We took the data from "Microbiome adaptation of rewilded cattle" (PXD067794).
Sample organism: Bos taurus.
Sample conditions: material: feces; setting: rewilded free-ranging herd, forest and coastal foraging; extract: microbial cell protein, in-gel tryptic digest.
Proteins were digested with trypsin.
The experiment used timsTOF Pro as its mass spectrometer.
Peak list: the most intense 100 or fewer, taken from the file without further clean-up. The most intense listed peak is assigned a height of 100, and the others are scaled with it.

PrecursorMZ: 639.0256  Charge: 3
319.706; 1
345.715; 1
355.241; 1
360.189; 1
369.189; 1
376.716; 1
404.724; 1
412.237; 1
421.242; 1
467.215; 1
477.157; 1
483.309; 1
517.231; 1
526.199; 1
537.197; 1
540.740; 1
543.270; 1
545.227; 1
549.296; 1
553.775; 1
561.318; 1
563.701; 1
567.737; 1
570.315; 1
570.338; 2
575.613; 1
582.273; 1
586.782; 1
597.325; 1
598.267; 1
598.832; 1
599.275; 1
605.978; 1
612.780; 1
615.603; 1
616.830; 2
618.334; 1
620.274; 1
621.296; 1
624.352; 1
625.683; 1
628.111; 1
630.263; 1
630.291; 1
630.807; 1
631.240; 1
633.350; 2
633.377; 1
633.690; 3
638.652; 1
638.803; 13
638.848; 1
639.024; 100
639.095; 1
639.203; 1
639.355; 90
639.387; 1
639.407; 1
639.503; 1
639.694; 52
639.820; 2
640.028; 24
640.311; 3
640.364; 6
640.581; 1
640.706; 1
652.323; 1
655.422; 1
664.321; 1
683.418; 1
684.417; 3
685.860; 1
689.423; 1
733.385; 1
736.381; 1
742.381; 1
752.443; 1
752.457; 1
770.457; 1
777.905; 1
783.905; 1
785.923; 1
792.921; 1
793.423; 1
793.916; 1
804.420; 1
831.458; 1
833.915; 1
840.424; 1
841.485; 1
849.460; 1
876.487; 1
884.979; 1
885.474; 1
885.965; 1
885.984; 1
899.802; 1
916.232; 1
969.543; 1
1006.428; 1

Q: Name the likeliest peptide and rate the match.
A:
1) RVVQSISAQQEKETIAK (99%)

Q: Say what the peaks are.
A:
ion	m/z
y5	561.318
y6 +K	689.423
y11++	616.830
b3 +RVV	355.241
b4 +Q	483.309
b5 +S	570.338
b6 +I	683.418
b7 +S	770.457
b8 +A	841.485
b8++	421.242
b9 +Q	969.543
b10++ +Q	549.296
b13++ +EKE	742.381
b14++ +T	792.921
b15++ +I	849.460
b16++ +A	884.979
b7-H2O	752.443
b7-H2O++	376.716
b8-H2O++	412.237
b13-H2O++	733.385
b14-H2O++	783.905
a6	655.422
precursor-NH3+++	633.350
precursor+++	639.024
precursor-NH3+++ isotope	633.690
precursor+++ isotope	639.355
b14++ isotope	793.423
b16++ isotope	885.474

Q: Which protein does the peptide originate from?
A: ATP synthase peripheral stalk subunit b, mitochondrial (ATP5PB, P13619), residues 222 to 238.

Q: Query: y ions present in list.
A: y5, y6 and y11.